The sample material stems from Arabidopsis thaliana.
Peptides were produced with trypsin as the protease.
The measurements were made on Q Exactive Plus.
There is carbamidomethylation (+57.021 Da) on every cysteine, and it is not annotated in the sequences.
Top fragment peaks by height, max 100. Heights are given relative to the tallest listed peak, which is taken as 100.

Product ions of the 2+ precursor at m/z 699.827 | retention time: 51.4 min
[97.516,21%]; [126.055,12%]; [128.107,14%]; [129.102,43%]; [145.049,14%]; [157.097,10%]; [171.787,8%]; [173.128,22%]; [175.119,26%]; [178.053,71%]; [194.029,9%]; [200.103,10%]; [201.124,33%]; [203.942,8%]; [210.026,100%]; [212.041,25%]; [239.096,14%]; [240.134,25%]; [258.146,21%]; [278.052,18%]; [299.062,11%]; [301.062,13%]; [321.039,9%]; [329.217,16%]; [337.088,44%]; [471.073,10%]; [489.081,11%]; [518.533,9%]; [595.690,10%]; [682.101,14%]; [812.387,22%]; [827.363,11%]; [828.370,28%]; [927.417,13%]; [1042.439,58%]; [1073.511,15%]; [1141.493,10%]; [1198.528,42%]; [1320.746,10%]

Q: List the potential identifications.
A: VTGVDDSQSTYAR
Estimated confidence: 0.99
Could also be: n/a

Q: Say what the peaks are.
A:
y1: 175.119
y7: 812.387
y8: 927.417
y9: 1042.439
y10: 1141.493
y11: 1198.528
b2: 201.124
b3: 258.146
b3-H2O: 240.134
a2: 173.128